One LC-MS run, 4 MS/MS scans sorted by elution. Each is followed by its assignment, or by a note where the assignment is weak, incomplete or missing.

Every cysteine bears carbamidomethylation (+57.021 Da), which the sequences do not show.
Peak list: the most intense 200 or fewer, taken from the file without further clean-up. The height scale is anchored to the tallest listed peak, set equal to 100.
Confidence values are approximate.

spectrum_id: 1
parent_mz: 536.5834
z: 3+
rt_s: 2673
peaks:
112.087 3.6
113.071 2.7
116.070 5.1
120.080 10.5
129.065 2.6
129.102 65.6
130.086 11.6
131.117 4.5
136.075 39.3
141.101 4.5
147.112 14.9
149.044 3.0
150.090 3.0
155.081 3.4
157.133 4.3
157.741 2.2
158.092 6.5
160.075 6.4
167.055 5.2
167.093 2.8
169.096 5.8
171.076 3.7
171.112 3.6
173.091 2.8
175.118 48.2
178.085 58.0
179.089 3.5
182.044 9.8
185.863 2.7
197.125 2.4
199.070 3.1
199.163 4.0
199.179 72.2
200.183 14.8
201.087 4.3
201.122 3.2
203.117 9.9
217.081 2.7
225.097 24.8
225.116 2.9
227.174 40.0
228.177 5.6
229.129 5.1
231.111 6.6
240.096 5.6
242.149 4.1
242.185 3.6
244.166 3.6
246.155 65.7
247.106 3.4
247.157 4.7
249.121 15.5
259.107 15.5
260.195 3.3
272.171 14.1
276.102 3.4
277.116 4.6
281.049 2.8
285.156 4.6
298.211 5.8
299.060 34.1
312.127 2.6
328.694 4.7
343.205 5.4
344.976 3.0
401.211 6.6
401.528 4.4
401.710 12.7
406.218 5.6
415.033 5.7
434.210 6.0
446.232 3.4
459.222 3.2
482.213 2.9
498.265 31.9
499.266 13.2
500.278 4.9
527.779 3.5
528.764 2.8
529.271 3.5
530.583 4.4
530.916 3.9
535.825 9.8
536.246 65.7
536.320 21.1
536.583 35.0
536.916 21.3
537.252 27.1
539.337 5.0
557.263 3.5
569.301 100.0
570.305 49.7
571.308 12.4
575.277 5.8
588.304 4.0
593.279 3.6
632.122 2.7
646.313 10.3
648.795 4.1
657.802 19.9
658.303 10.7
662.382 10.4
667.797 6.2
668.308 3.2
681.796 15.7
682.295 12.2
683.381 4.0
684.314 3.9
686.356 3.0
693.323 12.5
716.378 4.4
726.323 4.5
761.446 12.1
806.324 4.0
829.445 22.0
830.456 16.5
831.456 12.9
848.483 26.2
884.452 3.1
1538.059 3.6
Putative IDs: {"[Acetyl]-YAEERDRAEAEAR": "90%"}
Formula: C65H102N22O26 | Calculated mass: 1606.7336 Da | Backbone bonds with an ion: 8 of 12 | Neutral mass: 1606.728 Da
Peak assignments: 175.118 is y(1), 246.155 is y(2), 446.232 is y(4), 575.277 is y(5), 646.313 is y(6), 401.710 is y(7)^2+, 459.222 is y(8)^2+, 277.116 is b(2), 806.324 is b(6), 681.796 is b(11)^2+, 158.092 is y(1)-NH3, 229.129 is y(2)-NH3, 557.263 is y(5)-H2O, 528.764 is y(9)-NH3^2+, 593.279 is y(10)-NH3^2+, 657.802 is y(11)-NH3^2+, 693.323 is y(12)-NH3^2+, 259.107 is b(2)-H2O, 178.085 is a(1), 249.121 is a(2), 530.583 is p-H2O^3+, 536.583 is p^3+, 112.087 is R-NH3 immonium, 136.075 is Y immonium, 179.089 is a(1) 13C, 247.157 is y(2) 13C, 529.271 is y(9)-NH3^2+ 13C, 530.916 is p-H2O^3+ 13C, 536.916 is p^3+ 13C, 537.252 is p^3+ 13C2, 658.303 is y(11)-NH3^2+ 13C, 682.295 is b(11)^2+ 13C

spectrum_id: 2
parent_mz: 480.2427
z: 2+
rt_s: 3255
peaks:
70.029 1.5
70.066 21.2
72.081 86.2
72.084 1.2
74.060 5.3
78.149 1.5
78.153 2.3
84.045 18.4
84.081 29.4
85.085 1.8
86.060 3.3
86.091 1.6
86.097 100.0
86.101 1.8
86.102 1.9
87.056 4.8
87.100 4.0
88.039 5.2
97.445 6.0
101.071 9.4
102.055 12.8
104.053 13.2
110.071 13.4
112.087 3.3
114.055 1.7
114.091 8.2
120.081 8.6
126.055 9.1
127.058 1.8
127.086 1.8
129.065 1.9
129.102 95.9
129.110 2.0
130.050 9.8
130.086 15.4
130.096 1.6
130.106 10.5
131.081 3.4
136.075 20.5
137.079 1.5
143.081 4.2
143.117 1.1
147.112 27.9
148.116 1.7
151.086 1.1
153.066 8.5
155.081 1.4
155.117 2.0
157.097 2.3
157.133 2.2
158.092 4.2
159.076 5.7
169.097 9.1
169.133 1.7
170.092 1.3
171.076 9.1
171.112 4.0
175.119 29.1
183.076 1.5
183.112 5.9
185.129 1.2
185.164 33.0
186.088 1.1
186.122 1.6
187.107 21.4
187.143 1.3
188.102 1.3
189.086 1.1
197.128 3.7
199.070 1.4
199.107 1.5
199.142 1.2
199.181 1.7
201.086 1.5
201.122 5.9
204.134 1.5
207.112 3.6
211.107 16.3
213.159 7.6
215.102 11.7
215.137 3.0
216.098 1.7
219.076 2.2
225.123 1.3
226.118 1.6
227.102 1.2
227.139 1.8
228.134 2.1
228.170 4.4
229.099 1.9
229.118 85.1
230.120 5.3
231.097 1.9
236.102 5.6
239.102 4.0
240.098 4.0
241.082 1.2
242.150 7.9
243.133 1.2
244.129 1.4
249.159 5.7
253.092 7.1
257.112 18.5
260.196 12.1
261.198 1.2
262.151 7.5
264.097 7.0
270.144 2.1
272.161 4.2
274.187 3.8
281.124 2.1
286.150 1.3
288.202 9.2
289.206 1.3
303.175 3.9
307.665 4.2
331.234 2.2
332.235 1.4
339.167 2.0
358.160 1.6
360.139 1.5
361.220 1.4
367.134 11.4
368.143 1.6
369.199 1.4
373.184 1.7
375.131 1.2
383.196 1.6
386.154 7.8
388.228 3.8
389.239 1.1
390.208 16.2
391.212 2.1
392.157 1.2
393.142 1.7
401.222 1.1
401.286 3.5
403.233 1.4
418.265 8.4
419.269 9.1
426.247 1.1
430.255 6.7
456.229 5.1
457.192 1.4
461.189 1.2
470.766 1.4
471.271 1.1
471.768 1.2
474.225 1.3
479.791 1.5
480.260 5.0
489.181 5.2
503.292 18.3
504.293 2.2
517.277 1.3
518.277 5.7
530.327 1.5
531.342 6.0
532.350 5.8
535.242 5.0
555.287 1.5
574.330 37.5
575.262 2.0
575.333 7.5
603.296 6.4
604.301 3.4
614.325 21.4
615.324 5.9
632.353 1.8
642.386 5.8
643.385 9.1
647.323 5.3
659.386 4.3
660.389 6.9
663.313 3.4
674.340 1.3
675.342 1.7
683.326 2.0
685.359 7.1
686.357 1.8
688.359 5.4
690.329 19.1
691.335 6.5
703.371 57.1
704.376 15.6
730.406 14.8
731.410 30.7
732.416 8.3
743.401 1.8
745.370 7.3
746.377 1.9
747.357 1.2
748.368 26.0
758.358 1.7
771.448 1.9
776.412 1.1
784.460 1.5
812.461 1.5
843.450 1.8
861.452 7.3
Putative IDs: {"[Acetyl]-DVEALSQR": "65%"}
Neutral mass: 958.471 Da
Peak assignments: 175.119 is y(1), 303.175 is y(2), 390.208 is y(3), 503.292 is y(4), 574.330 is y(5), 703.371 is y(6), 257.112 is b(2), 386.154 is b(3), 457.192 is b(4), 158.092 is y(1)-NH3, 286.150 is y(2)-NH3, 373.184 is y(3)-NH3, 685.359 is y(6)-H2O, 239.102 is b(2)-H2O, 368.143 is b(3)-H2O, 130.050 is a(1), 229.118 is a(2), 358.160 is a(3), 272.161 is internal ALS, 72.081 is V immonium, 84.045 is E-H2O immonium, 86.097 is L/I immonium, 88.039 is D immonium, 101.071 is Q immonium, 102.055 is E immonium, 112.087 is R-NH3 immonium, 230.120 is a(2) 13C, 391.212 is y(3) 13C, 504.293 is y(4) 13C, 575.333 is y(5) 13C, 686.357 is y(6)-H2O 13C, 704.376 is y(6) 13C

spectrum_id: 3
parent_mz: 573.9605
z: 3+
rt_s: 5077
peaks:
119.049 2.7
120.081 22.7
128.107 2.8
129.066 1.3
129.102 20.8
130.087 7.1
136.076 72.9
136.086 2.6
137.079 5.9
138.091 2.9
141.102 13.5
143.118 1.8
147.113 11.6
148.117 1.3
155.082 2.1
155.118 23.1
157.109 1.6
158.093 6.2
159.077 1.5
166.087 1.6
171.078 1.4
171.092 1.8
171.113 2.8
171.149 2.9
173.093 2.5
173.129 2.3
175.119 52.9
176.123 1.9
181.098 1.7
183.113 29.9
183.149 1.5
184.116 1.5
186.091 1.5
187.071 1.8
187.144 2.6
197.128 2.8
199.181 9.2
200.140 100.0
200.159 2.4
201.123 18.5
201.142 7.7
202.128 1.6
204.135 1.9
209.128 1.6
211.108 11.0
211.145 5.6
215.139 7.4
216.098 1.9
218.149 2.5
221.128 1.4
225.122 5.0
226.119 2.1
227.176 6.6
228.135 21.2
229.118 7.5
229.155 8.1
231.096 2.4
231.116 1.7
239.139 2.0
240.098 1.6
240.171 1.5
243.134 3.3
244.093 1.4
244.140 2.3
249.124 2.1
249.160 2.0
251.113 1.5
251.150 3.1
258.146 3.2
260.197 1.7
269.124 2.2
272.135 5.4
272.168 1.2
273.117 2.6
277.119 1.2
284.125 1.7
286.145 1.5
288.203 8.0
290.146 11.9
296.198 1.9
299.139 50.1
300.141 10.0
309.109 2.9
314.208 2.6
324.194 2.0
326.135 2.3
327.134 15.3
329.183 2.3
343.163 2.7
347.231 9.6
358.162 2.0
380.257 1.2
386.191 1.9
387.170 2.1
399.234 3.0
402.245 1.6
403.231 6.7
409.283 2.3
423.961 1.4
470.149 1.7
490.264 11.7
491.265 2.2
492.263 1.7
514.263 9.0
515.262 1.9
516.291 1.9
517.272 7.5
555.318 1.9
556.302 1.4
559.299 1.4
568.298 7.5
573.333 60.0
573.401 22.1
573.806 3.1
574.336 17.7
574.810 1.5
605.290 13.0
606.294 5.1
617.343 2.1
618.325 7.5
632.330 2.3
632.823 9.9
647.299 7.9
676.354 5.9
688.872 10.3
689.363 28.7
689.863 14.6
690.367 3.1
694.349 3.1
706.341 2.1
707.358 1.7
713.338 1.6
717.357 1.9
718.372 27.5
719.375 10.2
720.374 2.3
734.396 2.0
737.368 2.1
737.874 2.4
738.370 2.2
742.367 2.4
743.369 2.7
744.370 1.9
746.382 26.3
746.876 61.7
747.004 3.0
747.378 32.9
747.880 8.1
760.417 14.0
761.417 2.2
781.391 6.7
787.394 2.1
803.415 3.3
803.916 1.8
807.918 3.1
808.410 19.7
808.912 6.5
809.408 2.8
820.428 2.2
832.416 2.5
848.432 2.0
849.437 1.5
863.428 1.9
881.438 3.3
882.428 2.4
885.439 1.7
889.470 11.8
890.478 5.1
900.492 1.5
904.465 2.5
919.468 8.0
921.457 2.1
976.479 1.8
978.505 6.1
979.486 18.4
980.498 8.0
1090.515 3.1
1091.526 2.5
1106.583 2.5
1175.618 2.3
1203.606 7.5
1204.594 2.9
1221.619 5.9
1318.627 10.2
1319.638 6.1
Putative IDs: {"NLDIERPTYTNLN[Deamidated]R": "99%"}
Formula: C73H118N22O26 | Calculated mass: 1718.8588 Da | Backbone bonds with an ion: 13 of 13 | Neutral mass: 1718.860 Da
Peak assignments: 175.119 is y(1), 290.146 is y(2), 403.231 is y(3), 517.272 is y(4), 618.325 is y(5), 781.391 is y(6), 882.428 is y(7), 979.486 is y(8), 568.298 is y(9)^2+, 632.823 is y(10)^2+, 689.363 is y(11)^2+, 746.876 is y(12)^2+, 803.415 is y(13)^2+, 228.135 is b(2), 343.163 is b(3), 1203.606 is b(10), 157.109 is y(1)-H2O, 158.093 is y(1)-NH3, 272.135 is y(2)-H2O, 273.117 is y(2)-NH3, 559.299 is y(9)-H2O^2+, 737.874 is y(12)-H2O^2+, 211.108 is b(2)-NH3, 326.135 is b(3)-NH3, 820.428 is b(7)-H2O, 707.358 is b(12)-NH3^2+, 200.140 is a(2), 201.123 is internal LD-CO, 215.139 is internal IE-CO, 216.098 is internal TN, 225.122 is internal IE-H2O, 229.118 is internal LD, 243.134 is internal IE, 329.183 is internal TNL, 358.162 is internal DIE, 399.234 is internal IER, 514.263 is internal DIER, 136.076 is Y immonium, 137.079 is Y immonium 13C, 176.123 is y(1) 13C, 201.142 is a(2) 13C, 202.128 is internal LD-CO 13C, 515.262 is internal DIER 13C, 689.863 is y(11)^2+ 13C, 690.367 is y(11)^2+ 13C2, 738.370 is y(12)-H2O^2+ 13C, 747.378 is y(12)^2+ 13C, 747.880 is y(12)^2+ 13C2, 803.916 is y(13)^2+ 13C, 980.498 is y(8) 13C

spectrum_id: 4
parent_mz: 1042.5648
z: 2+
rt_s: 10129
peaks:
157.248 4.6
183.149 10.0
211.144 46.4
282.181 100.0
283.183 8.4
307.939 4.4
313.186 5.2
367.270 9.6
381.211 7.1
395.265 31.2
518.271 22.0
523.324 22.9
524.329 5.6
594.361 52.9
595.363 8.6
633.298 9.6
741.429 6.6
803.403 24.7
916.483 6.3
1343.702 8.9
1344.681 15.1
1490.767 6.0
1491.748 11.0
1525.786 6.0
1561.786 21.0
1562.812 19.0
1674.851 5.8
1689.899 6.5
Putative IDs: {"[Delta:H(2)C(2)]-IAALQAFADQLIAVDHYAK": "90%"}
Calculated mass: 2083.1102 Da | Backbone bonds with an ion: 11 of 18 | Neutral mass: 2083.115 Da
Peak assignments: 381.211 is y(3), 518.271 is y(4), 633.298 is y(5), 803.403 is y(7), 916.483 is y(8), 1343.702 is y(12), 1490.767 is y(13), 1561.786 is y(14), 211.144 is b(2), 282.181 is b(3), 395.265 is b(4), 523.324 is b(5), 594.361 is b(6), 741.429 is b(7), 183.149 is a(2), 367.270 is a(4), 313.186 is internal ALQ, 283.183 is b(3) 13C, 524.329 is b(5) 13C, 595.363 is b(6) 13C

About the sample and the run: The sample analysed here came from Mus musculus. Experimental condition: material: whole brain lysate immunoprecipitate; treatment: anti-Gαo IP, GDP; dose: 100 µM nucleotide; extract: gel plug in-gel tryptic digest. Cleavage enzyme: trypsin. Run on Q Exactive Plus, fragmented with HCD.